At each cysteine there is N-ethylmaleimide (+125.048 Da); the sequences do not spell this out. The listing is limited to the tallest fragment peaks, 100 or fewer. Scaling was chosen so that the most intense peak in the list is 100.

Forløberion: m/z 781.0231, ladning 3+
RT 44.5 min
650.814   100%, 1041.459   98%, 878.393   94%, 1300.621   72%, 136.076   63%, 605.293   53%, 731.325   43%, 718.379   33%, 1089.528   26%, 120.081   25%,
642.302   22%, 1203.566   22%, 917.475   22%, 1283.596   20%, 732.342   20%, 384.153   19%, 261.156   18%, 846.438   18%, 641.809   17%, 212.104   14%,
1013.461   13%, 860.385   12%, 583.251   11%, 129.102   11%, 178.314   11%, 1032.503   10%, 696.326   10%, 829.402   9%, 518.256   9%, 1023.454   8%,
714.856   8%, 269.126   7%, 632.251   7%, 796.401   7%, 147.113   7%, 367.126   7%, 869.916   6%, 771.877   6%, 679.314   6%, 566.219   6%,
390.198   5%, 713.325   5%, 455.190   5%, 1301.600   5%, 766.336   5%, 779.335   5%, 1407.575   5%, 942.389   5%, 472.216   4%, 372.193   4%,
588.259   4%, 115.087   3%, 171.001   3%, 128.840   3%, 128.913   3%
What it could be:
1. KEDGSDVFYPNGDAQISQENK [very high, 99%]
Chemical formula: C99H149N27O39
Theoretical neutral mass: 2340.0506 Da
Intensity explained: 90%
Bond coverage: 15 of 20
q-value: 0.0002
Neutral mass: 2340.047 Da
Stretches of unproven order: K1-D6
Fragment ions:
y1 +K: 147.113
y2 +N: 261.156
y3 +E: 390.198
y4 +Q: 518.256
y5 +S: 605.293
y6 +I: 718.379
y7 +Q: 846.438
y8 +A: 917.475
y9 +D: 1032.503
y10 +G: 1089.528
y11 +N: 1203.566
y12 +P: 1300.621
y12^2: 650.814
y13^2 +Y: 732.342
b6: 632.251
b7 +V: 731.325
b8 +F: 878.393
b9 +Y: 1041.459
y1-H2O: 129.102
y3-H2O: 372.193
y5-NH3: 588.259
y7-NH3: 829.402
y12-NH3: 1283.596
y12-H2O^2: 641.809
y12-NH3^2: 642.302
b8-H2O: 860.385
b9-H2O: 1023.454
b13-NH3: 1407.575
a9: 1013.461
int PN: 212.104
int PNG: 269.126
int PNGD: 384.153
int PNGDA: 455.190
int PNGDAQ: 583.251
F immonium: 120.081
Y immonium: 136.076

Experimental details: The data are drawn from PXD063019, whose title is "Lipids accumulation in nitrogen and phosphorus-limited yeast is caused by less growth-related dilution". The study's record names Yarrowia lipolytica and Rhodotorula toruloides. Conditions of this sample: strain: IFO0880; material: cells; method: label-free data-dependent acquisition, Orbitrap Fusion Lumos. The protease here was trypsin. The technique used to fragment the peptides was HCD.